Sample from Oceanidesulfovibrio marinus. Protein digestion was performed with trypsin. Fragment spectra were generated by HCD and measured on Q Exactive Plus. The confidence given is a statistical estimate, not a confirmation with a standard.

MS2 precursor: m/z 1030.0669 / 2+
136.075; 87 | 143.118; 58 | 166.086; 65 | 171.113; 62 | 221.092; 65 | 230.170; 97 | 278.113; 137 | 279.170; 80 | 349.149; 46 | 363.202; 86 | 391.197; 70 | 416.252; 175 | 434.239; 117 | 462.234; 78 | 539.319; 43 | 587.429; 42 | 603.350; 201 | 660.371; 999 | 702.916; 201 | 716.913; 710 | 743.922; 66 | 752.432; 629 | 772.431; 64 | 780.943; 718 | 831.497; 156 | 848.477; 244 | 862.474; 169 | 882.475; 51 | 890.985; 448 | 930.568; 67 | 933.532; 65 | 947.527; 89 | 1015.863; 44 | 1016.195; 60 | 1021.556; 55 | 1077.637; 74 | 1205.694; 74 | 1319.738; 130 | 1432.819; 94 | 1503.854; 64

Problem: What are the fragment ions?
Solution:
* 166.09 = y1 +F
* 279.17 = y2 +L
* 587.43 = b1 +(tmt)-K(tmt)
* 831.50 = b3 +ED
* 930.57 = b4 +V
* 1077.64 = b5 +F
* 1205.69 = b6 +Q
* 1319.74 = b7 +N
* 660.37 = b7 2+
* 1432.82 = b8 +I
* 716.91 = b8 2+
* 1503.85 = b9 +A
* 752.43 = b9 2+
* 780.94 = b10 2+ +G
* 862.47 = b11 2+ +Y
* 890.99 = b12 2+ +G
* 947.53 = b13 2+ +L
* 743.92 = b9-NH3 2+
* 772.43 = b10-NH3 2+
* 882.48 = b12-NH3 2+
* 1021.56 = precursor-NH3 2+
* 143.12 = int GL-CO
* 171.11 = int GL
* 221.09 = int GY
* 278.11 = int GYG
* 349.15 = int AGYG
* 391.20 = int GYGL
* 136.08 = imm. Y
* 230.17 = tag ion

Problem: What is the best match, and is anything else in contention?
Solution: (tmt)-K(tmt)EDVFQNIAGYGLF
Certainty: confident
Competing matches: -

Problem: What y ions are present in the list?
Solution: y1 and y2.